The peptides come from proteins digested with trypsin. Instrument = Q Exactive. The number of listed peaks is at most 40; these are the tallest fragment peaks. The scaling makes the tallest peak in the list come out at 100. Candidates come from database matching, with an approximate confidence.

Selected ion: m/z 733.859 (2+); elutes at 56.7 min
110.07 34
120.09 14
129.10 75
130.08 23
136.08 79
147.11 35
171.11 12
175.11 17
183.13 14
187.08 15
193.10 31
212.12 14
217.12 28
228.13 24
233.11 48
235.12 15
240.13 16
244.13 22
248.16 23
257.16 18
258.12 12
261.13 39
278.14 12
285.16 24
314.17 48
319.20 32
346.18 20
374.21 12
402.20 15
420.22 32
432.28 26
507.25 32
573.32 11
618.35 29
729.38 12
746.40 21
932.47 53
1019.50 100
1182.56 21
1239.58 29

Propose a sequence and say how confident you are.
GGLGYSGEQGELATK 0.99

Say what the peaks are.
248.16 y2+ | 319.20 y3+ | 432.28 y4+ | 618.35 y6+ | 746.40 y7+ | 932.47 y9+ | 1019.50 y10+ | 1182.56 y11+ | 1239.58 y12+ | 228.13 b3+ | 285.16 b4+ | 729.38 y7-NH3+ | 171.11 GL internal | 136.08 imm Y

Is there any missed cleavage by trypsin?
No site was missed.